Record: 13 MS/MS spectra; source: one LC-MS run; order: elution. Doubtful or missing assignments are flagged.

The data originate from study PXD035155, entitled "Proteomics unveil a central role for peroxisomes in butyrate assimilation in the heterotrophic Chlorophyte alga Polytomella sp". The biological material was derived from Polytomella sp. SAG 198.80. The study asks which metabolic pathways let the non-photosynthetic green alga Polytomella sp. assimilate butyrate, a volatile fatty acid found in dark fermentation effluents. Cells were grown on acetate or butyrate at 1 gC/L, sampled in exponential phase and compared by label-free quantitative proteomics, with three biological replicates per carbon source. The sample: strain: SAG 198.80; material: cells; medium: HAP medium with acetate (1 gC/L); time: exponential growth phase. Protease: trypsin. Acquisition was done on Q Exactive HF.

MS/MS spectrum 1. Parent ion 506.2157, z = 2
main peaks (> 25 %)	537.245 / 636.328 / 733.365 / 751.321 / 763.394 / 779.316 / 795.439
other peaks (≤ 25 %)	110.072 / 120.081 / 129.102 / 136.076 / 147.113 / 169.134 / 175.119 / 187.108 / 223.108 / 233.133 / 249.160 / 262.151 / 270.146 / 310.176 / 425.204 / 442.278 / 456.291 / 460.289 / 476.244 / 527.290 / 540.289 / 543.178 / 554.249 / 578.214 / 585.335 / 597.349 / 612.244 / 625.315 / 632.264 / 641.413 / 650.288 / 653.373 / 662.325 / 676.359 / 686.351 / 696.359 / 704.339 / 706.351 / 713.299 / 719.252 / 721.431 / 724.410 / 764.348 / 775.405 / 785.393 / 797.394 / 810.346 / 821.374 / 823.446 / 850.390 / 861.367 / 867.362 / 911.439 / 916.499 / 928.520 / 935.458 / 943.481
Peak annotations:
612.244,y5
632.264,b7-H2O
650.288,b7
713.299,y6
751.321,a8
779.316,b8
810.346,y7
867.362,y8
Suggested sequence: GSGPTVEEVD plus a sodium ion in place of a proton (+21.982 Da), site not determined (very likely)

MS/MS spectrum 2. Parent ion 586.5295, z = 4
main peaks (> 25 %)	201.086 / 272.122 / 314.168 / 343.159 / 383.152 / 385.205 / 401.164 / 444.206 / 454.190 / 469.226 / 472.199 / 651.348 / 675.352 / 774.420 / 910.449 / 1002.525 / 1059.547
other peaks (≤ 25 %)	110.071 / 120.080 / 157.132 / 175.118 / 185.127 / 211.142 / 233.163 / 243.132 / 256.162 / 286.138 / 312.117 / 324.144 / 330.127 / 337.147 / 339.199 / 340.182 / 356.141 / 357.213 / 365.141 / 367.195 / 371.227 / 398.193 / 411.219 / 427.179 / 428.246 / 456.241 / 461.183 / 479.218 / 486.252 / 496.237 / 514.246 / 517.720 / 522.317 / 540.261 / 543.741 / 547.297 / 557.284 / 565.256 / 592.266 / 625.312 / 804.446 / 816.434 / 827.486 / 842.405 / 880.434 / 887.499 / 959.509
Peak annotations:
110.071,Imm-H
120.080,Imm-F
479.218,b8²⁺
543.741,b9²⁺
592.266,b10²⁺
651.348,y5
842.405,b7
Suggested sequence: KYGHNEIDEPMFTQPLMYK isolated at M+2 (toss-up)

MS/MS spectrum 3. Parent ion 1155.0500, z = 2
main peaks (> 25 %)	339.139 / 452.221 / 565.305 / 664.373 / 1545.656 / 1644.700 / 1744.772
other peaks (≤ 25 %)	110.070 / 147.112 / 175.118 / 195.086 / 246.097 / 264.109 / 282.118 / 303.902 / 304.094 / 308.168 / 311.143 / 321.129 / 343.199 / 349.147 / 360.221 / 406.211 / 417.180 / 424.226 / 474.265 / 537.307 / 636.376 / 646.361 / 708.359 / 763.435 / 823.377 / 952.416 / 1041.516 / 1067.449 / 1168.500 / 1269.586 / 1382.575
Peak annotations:
110.070,Imm-H
147.112,y1
195.086,internal-HG
264.109,b3-H2O
282.118,b3
308.168,internal-HGI
311.143,a4
321.129,b4-H2O
339.139,b4
343.199,y3-NH3
349.147,internal-SFN
360.221,y3
424.226,a5
452.221,b5
474.265,y4
537.307,a6
565.305,b6
636.376,a7
646.361,b7-H2O
664.373,b7
708.359,y6
763.435,b8
823.377,y7
952.416,y8
1041.516,b10
1067.449,y9
1168.500,y10
1382.575,y12
1545.656,y13
1644.700,y14
Suggested sequence: GSHGIIVVYDVTDEDSFNNVK isolated at M+1 (near certain)
Matched intensity: 87%

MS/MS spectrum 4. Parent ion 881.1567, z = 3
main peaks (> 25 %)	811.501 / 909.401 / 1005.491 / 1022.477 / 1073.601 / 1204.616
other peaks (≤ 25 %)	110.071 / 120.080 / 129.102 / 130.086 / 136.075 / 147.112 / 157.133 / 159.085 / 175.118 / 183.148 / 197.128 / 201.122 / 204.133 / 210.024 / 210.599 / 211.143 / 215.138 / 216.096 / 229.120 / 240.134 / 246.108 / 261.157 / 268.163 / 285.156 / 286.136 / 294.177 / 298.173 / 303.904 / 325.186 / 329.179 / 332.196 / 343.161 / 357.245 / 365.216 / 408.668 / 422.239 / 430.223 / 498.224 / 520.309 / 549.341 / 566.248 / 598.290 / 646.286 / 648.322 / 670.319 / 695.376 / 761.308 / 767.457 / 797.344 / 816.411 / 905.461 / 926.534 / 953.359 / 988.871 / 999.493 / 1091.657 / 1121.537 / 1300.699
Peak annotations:
120.080,Imm-F
129.102,y1-H2O
130.086,y1-NH3
147.112,y1
268.163,internal-LGP
286.136,internal-DGI
298.173,internal-PLS
325.186,internal-LGPG
329.179,internal-TNI
357.245,y3
767.457,b7
811.501,y7
926.534,y8
1073.601,y9
1091.657,b11
Suggested sequence: KPLSVELGPGIM(ox)TNIFDGIQRPLK isolated at M+2 (likely) or KPLSVELGP(ox)GIMTNIFDGIQRPLK isolated at M+2 (long shot)
Localization is not certain.

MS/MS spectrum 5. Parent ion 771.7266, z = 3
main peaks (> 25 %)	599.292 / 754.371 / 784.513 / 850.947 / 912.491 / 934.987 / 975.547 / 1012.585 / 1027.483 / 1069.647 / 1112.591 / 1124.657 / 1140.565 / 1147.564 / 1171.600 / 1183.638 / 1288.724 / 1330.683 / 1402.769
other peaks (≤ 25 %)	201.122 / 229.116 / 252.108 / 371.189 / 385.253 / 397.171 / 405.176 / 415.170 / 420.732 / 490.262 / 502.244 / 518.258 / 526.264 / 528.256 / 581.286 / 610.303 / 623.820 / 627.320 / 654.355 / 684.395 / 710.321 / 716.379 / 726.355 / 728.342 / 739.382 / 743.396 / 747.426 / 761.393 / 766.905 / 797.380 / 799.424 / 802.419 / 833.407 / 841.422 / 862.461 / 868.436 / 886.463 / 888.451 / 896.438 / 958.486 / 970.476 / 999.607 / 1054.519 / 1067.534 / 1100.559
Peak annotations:
371.189,internal-ALDA
405.176,b4
420.732,b8²⁺
490.262,a5
502.244,y4
518.258,b5
526.264,internal-PPPYA
581.286,y5-H2O
599.292,y5
710.321,y6-H2O
728.342,y6
743.396,b7
833.407,y15²⁺
841.422,y7
888.451,y16-H2O²⁺
1027.483,y9
1100.559,b10
1140.565,y10
1171.600,b11
Suggested sequence: AAFDLKPPPYALDALEPHMSK isolated at M+2 (near certain)
Matched intensity: 24%

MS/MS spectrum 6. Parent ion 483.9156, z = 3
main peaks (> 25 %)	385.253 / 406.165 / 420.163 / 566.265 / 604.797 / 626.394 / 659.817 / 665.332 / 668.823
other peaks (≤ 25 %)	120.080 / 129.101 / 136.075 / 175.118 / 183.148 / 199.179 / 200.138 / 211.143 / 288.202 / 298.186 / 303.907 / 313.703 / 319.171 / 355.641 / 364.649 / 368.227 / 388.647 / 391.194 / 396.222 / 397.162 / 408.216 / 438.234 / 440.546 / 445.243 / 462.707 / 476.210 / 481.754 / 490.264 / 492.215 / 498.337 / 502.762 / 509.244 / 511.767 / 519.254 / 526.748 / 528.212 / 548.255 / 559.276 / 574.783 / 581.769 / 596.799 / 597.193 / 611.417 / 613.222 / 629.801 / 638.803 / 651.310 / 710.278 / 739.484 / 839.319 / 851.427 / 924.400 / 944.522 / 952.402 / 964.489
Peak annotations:
120.080,Imm-F
175.118,y1
288.202,y2
368.227,y3-NH3
385.253,y3
498.337,y4
604.797,y10²⁺
611.417,y5
613.222,b5
659.817,y11-H2O²⁺
668.823,y11²⁺
710.278,b6
839.319,b7
924.400,a8
952.402,b8
Suggested sequence: IQGEFPEILPIR with a calcium ion in place of two protons (+37.947 Da); the site is not settled (very likely)

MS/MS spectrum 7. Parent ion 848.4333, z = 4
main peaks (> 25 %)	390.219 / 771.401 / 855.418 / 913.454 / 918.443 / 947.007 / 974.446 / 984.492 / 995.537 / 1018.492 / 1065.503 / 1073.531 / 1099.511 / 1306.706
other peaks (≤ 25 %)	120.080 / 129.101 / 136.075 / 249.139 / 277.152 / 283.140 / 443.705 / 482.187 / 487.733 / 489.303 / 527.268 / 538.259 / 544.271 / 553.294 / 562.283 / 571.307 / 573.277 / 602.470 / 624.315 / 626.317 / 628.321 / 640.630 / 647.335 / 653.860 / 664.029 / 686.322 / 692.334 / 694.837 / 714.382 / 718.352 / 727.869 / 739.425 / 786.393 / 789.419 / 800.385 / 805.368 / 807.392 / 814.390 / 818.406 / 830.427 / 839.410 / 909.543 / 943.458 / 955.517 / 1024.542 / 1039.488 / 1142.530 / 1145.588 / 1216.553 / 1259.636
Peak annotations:
120.080,Imm-F
129.101,y1-H2O
136.075,Imm-Y
489.303,y5
653.860,y12²⁺
664.029,y19³⁺
789.419,y15²⁺
805.368,b7
909.543,y9
918.443,b8
947.007,y18²⁺
995.537,y19²⁺
1065.503,b9
1306.706,y12
Suggested sequence: TEGKPEYIFYDGPPFATGLPHYGHILAGTLK isolated at M+1 (toss-up)

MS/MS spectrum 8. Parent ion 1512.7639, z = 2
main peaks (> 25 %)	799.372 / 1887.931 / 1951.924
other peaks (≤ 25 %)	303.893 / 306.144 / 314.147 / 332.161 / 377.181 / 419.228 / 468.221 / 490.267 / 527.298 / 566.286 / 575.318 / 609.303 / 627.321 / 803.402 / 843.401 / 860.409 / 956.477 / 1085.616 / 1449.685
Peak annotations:
306.144,b3
314.147,internal-AQN
419.228,b4
490.267,b5
609.303,y5-H2O
627.321,y5
799.372,y7
803.402,b8
843.401,b9-NH3
956.477,b10-NH3
1449.685,y13-CH4SO
1887.931,y17-CH4SO
1951.924,y17
Suggested sequence: YAAIAQNAGLVPIVEPEILM(ox)DGDHSIDR isolated at M+1 (very likely)
Matched intensity: 93%

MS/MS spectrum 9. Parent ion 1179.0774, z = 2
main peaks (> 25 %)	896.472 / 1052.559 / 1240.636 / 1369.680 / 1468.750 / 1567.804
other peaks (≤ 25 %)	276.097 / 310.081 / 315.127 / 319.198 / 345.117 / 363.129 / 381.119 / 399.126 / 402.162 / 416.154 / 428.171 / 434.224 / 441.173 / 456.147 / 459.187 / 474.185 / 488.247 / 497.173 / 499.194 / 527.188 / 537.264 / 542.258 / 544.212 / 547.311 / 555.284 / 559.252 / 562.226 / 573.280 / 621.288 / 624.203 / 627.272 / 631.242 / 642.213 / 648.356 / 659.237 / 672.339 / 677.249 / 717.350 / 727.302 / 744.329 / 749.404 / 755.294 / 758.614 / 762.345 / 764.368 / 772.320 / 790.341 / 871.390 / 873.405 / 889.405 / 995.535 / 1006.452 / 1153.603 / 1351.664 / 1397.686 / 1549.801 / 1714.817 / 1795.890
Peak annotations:
276.097,b2
315.127,internal-AGAD
319.198,y3
345.117,b3-H2O
363.129,b3
416.154,b4-H2O
434.224,y4
544.212,b6-H2O
547.311,y5
562.226,b6
648.356,y6
659.237,b7-H2O
677.249,b7
749.404,y7
762.345,a8
772.320,b8-H2O
790.341,b8
871.390,b9-H2O
889.405,b9
896.472,y8
995.535,y9
1052.559,y10
1153.603,y11
1240.636,y12
1351.664,y13-H2O
1369.680,y13
1468.750,y14
1549.801,y15-H2O
1567.804,y15
Suggested sequence: W(diox)GSAGADIVVESTGVFTTLDTAK (likely) or GW(diox)SAGADIVVESTGVFTTLDTAK (long shot)
Two adjacent residues could be the other way round.

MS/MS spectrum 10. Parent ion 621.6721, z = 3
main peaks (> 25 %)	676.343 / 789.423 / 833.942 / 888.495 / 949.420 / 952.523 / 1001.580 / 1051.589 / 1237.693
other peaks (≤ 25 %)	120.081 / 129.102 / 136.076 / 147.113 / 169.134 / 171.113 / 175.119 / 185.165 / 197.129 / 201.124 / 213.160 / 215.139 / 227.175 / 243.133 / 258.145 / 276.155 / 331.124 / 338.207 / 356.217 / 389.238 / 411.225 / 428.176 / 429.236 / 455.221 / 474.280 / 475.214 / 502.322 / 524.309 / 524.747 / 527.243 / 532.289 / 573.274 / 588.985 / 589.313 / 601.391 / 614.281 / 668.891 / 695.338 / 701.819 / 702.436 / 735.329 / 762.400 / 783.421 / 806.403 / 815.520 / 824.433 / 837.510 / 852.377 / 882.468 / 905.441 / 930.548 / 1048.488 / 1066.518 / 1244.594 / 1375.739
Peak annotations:
129.102,y1-H2O
147.113,y1
169.134,a2
197.129,b2
258.145,y2-H2O
276.155,y2
331.124,internal-TND
338.207,internal-LLE-H2O
356.217,internal-LLE
389.238,y3
428.176,internal-PTND
502.322,y4
527.243,b5
601.391,y5
668.891,y12²⁺
695.338,b7-H2O
702.436,y6
783.421,y14²⁺
815.520,y7
833.942,y15²⁺
882.468,y16²⁺
952.523,y8
1048.488,b10
1051.589,y9
1237.693,y11
1244.594,b12-H2O
Suggested sequence: VPTNDVSVVDLTVLLEK and a sodium ion in place of a proton (+21.982 Da), position not fixed by the fragments (very likely)

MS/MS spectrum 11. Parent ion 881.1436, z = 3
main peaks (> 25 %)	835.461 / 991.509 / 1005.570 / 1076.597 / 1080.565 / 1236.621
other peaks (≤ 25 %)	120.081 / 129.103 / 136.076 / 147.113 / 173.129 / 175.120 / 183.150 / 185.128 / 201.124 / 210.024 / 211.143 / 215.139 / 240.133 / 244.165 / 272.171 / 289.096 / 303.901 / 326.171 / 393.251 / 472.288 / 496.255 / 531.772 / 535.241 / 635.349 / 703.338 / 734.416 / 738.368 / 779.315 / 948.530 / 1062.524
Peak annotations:
136.076,Imm-Y
173.129,internal-SL-CO
175.120,y1
183.150,a2
201.124,internal-SL
211.143,b2
215.139,internal-IT
289.096,internal-C(cam)AG
326.171,b3
472.288,y4
635.349,y5
734.416,y6
835.461,y7
991.509,b10-H2O
1005.570,y9
1076.597,y10
1080.565,b11
1236.621,y11
Suggested sequence: IPDSLPLDASAPLLC(cam)AGITVYSPIR isolated at M+2 (very likely)
Matched intensity: 77%

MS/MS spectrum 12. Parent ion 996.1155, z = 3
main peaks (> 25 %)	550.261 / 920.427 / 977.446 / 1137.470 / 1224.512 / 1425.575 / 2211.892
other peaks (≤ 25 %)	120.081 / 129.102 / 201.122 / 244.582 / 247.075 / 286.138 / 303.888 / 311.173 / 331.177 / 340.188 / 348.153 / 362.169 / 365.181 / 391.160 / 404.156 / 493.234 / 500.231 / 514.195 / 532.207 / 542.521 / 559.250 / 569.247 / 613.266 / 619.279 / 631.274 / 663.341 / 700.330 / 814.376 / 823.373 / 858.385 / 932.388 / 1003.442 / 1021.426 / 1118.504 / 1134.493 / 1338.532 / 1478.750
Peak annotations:
120.081,Imm-F
129.102,y1-H2O
201.122,internal-TV
247.075,internal-MD
286.138,b3
348.153,y2-NH3
362.169,internal-DVF
365.181,y2
391.160,internal-FDQ
404.156,internal-GQW(diox)
493.234,y3
514.195,b5-H2O
532.207,b5
550.261,y4
569.247,y9²⁺
613.266,b6-H2O
631.274,b6
663.341,y5
823.373,y6
920.427,y7
977.446,y8
1021.426,b9
1134.493,b10
1137.470,y9
1224.512,y10
1338.532,y11
1425.575,y12
Suggested sequence: DGIMDVFDQIGGTVLSNSC(cam)GPC(cam)IGQW(diox)K (very likely)
Matched intensity: 77%

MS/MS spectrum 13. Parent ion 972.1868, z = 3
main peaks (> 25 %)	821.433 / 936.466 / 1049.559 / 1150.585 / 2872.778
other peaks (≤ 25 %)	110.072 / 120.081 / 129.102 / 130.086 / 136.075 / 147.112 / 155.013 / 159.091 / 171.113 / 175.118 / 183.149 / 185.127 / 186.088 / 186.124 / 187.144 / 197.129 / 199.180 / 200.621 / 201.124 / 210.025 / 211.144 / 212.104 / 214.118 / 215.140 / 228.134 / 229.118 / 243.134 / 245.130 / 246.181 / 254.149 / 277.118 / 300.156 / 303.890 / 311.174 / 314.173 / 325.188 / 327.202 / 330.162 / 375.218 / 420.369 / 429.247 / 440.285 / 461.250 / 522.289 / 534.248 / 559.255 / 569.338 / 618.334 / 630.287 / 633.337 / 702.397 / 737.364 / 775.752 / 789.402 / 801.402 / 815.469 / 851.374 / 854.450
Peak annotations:
120.081,Imm-F
129.102,y1-H2O
130.086,y1-NH3
147.112,y1
171.113,internal-LG
186.124,a2
187.144,internal-LT-CO
197.129,internal-LT-H2O
201.124,internal-SL
214.118,b2
215.140,internal-LT
228.134,internal-LGG
229.118,internal-DL
246.181,y2
277.118,internal-FE
300.156,internal-EGI
327.202,b3
375.218,y3
440.285,b4
522.289,y4
569.338,b5-H2O
815.469,b7
821.433,y7
936.466,y8
1049.559,y9
1150.585,y10
Suggested sequence: NVLIFDLGGGTFDVSLLTIDEGIFEVK isolated at M+3 (very likely)
Matched intensity: 49%